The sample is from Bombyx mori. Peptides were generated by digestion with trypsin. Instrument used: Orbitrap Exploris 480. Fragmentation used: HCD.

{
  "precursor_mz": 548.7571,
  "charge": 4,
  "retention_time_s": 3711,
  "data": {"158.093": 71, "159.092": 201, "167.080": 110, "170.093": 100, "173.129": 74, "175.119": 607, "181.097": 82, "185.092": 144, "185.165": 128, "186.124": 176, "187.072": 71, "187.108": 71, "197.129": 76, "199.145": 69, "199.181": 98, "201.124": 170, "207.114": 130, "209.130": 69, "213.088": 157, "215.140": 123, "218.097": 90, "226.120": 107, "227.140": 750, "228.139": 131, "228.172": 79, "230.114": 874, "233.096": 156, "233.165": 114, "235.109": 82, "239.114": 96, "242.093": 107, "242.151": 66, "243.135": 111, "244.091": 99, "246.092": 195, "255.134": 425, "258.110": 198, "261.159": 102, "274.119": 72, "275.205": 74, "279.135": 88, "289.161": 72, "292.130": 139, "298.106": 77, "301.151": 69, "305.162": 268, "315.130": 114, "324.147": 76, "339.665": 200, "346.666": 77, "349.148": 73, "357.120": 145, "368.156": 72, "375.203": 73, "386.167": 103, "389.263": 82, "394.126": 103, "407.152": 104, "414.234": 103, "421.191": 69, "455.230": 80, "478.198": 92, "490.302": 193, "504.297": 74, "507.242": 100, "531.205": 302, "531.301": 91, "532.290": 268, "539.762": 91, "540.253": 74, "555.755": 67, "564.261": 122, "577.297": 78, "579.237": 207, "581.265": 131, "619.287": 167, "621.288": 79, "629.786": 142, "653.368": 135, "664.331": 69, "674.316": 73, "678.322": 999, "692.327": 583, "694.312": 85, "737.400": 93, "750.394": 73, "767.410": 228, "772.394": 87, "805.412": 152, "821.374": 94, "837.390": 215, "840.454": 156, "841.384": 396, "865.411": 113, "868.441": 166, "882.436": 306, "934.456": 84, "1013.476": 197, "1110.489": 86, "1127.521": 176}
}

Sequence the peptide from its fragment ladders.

From precursor m/z 548.7571 and charge 4+, the neutral mass comes to 2190.999 Da.

From a start of water plus a proton (19.018), the y ions read from the C-terminal end:
y2 275.205: +256.187 = a gap consistent with K + K
y4 490.302: +215.097 = possibly N + T, or Q + S (order not shown)
y5 653.368: +163.066 = Y
y6 767.410: +114.042 = N
y7 882.436: +115.026 = D
y8 1013.476: +131.040 = M
y9 1127.521: +114.045 = N
From: last y ion; to: whole peptide (MH+); difference: 1064.49 = a gap (residues unknown)

b ladder from the N-terminus, baseline proton = 1.007:
b? 414.234: +413.227 = a gap (residues unknown)
b? 577.297: +163.063 = Y
b? 692.327: +115.030 = D
b? 805.412: +113.085 = L/I
b? 934.456: +129.044 = E

The complement of y 1127.521 lies 131.04 from b 934.456: M

Reading, N- to C-terminus: [413.227]YDLEMNMDNY[215.097][256.187] (unresolved stretches are given as masses). Each L may be isoleucine.

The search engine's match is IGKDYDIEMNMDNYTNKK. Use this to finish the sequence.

The gap of 413.227 is IGKD, calculated 413.227.
The gap of 215.097 is TN, calculated 215.091.
The gap of 256.187 is KK, calculated 256.190.
Its calculated mass is 2190.993 Da, and the precursor gives 2190.999.

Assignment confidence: 0.99
Peak identities:
| m/z | ion |
|---|---|
| 275.205 | y2 |
| 490.302 | y4 |
| 653.368 | y5 |
| 767.410 | y6 |
| 882.436 | y7 |
| 1013.476 | y8 |
| 507.242 | y8²⁺ |
| 1127.521 | y9 |
| 564.261 | y9²⁺ |
| 629.786 | y10²⁺ |
| 694.312 | y11²⁺ |
| 414.234 | b4 |
| 577.297 | b5 |
| 692.327 | b6 |
| 346.666 | b6²⁺ |
| 805.412 | b7 |
| 934.456 | b8 |
| 375.203 | y6-H2O²⁺ |
| 865.411 | y7-NH3 |
| 1110.489 | y9-NH3 |
| 555.755 | y9-NH3²⁺ |
| 674.316 | b6-H2O |
| 581.265 | b10-H2O²⁺ |
| 664.331 | a6 |
| 301.151 | GKD internal |
| 394.126 | DYD internal |